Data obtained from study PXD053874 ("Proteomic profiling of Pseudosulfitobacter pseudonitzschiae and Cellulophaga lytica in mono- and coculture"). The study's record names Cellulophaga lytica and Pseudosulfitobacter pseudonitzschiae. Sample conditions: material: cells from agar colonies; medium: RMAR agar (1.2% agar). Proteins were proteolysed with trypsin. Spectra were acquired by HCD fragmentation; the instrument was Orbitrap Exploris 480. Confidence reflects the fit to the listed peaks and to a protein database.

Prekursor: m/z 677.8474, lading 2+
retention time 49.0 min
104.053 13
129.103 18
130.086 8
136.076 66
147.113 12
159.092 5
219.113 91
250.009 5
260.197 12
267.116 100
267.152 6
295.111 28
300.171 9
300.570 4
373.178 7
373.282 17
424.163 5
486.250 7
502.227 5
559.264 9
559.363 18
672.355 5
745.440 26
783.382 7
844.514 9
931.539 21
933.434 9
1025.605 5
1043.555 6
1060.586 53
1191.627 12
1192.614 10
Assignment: YMESVWWLLK - 99%
Mods: none
Mass error: +0.8 ppm
Backbone bonds with an ion: 9 of 9
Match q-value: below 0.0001
Protein match: Isoleucine--tRNA ligase (ileS, F0REU4)
Taxon: Cellulophaga lytica
Order not shown by the fragments: none
Fragment matches: 147.113 (y1 +K), 260.197 (y2 +L), 373.282 (y3 +L), 559.363 (y4 +W), 745.440 (y5 +W), 844.514 (y6 +V), 931.539 (y7 +S), 1060.586 (y8 +E), 1191.627 (y9 +M), 295.111 (b2 +YM), 129.103 (y1-H2O), 130.086 (y1-NH3), 1043.555 (y8-NH3), 267.116 (a2), 300.171 (int. WL), 486.250 (int. WWL), 559.264 (int. SVWW), 104.053 (imm(M)), 136.076 (imm(Y)), 159.092 (imm(W))